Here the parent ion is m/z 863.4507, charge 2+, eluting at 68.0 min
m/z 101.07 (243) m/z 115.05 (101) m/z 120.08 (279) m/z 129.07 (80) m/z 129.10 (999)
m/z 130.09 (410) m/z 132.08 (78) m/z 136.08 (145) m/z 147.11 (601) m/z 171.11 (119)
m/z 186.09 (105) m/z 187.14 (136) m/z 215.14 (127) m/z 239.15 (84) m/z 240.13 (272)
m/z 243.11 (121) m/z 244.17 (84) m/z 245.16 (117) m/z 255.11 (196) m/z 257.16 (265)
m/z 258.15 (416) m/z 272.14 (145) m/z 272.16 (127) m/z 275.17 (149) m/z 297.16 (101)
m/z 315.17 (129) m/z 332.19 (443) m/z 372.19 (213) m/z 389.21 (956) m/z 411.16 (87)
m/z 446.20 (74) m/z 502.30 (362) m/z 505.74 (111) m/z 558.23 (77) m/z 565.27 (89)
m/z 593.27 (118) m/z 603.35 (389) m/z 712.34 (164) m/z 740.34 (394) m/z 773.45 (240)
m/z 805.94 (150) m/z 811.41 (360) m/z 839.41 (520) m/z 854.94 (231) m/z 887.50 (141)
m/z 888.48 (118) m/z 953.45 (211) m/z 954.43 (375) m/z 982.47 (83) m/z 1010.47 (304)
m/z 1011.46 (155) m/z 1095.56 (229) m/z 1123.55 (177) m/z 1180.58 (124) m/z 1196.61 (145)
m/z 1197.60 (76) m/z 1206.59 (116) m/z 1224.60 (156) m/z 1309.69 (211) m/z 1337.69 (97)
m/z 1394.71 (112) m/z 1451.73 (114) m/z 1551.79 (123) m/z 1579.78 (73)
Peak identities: {"129.10": "y1-H2O+", "389.21": "y4+", "147.11": "y1+", "839.41": "b7+", "332.19": "y3+", "258.15": "y2-NH3+", "130.09": "y1-NH3+", "740.34": "b6+", "603.35": "y6+", "502.30": "y5+", "811.41": "a7+", "1010.47": "b9+", "120.08": "immonium F", "257.16": "y2-H2O+", "101.07": "immonium Q", "773.45": "y8+", "854.94": "p-NH3++", "1095.56": "a10+", "372.19": "y4-NH3+", "953.45": "b8+", "1309.69": "a12+", "255.11": "b2-NH3+", "1123.55": "b10+", "712.34": "a6+", "1224.60": "b11+", "805.94": "y15++", "275.17": "y2+", "272.14": "b2+", "1196.61": "a11+", "887.50": "y9+", "187.14": "int LT-CO", "315.17": "y3-NH3+", "272.16": "int GLT", "215.14": "int LT", "1551.79": "a15+", "243.11": "int GGQ", "171.11": "int GL", "593.27": "b5+", "1206.59": "b11-H2O+", "1451.73": "b14+", "1394.71": "b13+", "505.74": "b9++", "186.09": "int GQ", "115.05": "int GG", "1337.69": "b12+", "565.27": "a5+", "982.47": "a9+", "446.20": "b4+", "1579.78": "b15+"}
Ranking:
1) DRSSFFVNGLTLGGQK: 0.99
Modified residues: none | Monoisotopic mass: 1724.8846 Da | Error: +1.3 ppm | Bond coverage: 14 of 15 | Source protein: Profilin-1 (Pfn1, P62962) | Location: 55-70 | Organism: Mus musculus | Neutral mass: 1724.887 Da | Order taken from the database: none

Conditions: Sample organism: Mus musculus. Experimental condition: fraction: SAX fraction pH 3. For digestion, trypsin was used. The technique used to fragment the peptides was HCD.